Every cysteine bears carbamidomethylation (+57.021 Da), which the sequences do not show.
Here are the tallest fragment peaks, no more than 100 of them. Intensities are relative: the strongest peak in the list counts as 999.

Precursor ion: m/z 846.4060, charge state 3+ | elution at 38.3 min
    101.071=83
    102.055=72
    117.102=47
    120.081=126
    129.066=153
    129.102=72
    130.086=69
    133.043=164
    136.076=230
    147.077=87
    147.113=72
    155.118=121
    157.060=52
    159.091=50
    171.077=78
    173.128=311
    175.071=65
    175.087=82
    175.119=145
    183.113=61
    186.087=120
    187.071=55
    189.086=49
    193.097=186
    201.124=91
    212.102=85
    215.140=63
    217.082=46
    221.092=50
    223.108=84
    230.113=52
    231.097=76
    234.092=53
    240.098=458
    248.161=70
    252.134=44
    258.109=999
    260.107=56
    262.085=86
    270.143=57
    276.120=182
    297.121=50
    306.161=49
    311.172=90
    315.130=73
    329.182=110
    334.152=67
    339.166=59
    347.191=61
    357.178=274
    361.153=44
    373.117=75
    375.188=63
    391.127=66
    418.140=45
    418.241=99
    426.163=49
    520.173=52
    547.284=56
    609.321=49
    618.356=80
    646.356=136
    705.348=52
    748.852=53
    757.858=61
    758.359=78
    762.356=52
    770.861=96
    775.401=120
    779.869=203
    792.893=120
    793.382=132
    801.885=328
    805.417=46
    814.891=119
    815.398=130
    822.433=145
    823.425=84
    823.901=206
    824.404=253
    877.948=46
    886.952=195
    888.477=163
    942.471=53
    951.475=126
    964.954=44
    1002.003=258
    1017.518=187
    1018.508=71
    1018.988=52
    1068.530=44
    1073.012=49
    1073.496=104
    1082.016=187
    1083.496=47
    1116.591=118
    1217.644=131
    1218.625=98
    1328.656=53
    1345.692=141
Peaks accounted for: 147.113 is y1 +K, 418.241 is y3 +RD, 547.284 is y4 +E, 646.356 is y5 +V, 775.401 is y6 +E, 888.477 is y7 +L, 1017.518 is y8 +E, 1116.591 is y9 +V, 1217.644 is y10 +T, 609.321 is y10^2+, 1345.692 is y11 +Q, 822.433 is y14^2+ +GQI, 886.952 is y15^2+ +E, 951.475 is y16^2+ +E, 1002.003 is y17^2+ +T, 1082.016 is y18^2+ +C, 175.071 is b2 +SS, 276.120 is b3 +T, 375.188 is b4 +V, 129.102 is y1-H2O, 130.086 is y1-NH3, 758.359 is y6-NH3, 1328.656 is y11-NH3, 877.948 is y15-H2O^2+, 942.471 is y16-H2O^2+, 1073.012 is y18-H2O^2+, 1073.496 is y18-NH3^2+, 157.060 is b2-H2O, 258.109 is b3-H2O, 357.178 is b4-H2O, 147.077 is a2, 347.191 is a4, 297.121 is EGQ-H2O internal, 311.172 is QTV-H2O internal, 315.130 is EGQ internal, 329.182 is QTV internal, 361.153 is TVC internal, 373.117 is CTE-H2O internal, 391.127 is CTE internal, 520.173 is CTEE internal, 101.071 is immonium Q, 102.055 is immonium E, 133.043 is immonium C(cam)
Peptide matches:
1) SSTVCTEEGQIQTVELEVERDK [0.99]
Mods: only the fixed ones
Formula: C103H173N29O43S
Calculated mass: 2536.1963 Da
Precursor mass error: -0.0 ppm
Intensity explained: 48%
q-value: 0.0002
Taxon: Salmo salar
Neutral mass: 2536.196 Da

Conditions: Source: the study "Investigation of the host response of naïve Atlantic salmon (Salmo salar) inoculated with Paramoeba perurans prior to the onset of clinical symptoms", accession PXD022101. Sample species: Salmo salar. The sample: material: blood serum. Enzyme used for proteolysis: trypsin. Which instrument and fragmentation? Q Exactive and HCD.